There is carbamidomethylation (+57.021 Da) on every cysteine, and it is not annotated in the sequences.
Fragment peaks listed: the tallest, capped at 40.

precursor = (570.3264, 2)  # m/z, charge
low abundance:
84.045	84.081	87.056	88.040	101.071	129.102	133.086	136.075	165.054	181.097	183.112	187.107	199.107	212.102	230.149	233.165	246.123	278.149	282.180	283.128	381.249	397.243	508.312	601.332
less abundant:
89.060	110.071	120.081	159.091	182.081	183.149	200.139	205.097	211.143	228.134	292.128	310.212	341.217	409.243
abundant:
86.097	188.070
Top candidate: NLLPTPIVSW (prob. 0.99)
Calculated mass: 1138.6386 Da | Explained intensity: 65% | Backbone bonds with an ion: 5 of 9 | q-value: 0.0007 | Neutral mass: 1138.638 Da | Residues whose order the peaks leave open: N1-L2, P4-T5, P6-V8
Assigned peaks: imm L/I (86.10) | a1+ (87.06) | imm W (159.09) | int(PT-H2O) (181.10) | int(LP-CO) (183.15) | int(VS) (187.11) | int(PT) (199.11) | a2+ (200.14) | y1+ (205.10) | int(LP) (211.14) | b2+ (228.13) | y2+ (292.13) | int(PIV) (310.21) | b3+ (341.22) | int(PIVS) (397.24) | int(LPTP) (409.24) | int(PTPIV) (508.31) | y5+ (601.33)

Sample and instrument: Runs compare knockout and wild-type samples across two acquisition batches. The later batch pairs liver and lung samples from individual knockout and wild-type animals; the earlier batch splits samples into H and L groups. Proteolytic enzyme: trypsin. Spectra were acquired by HCD fragmentation.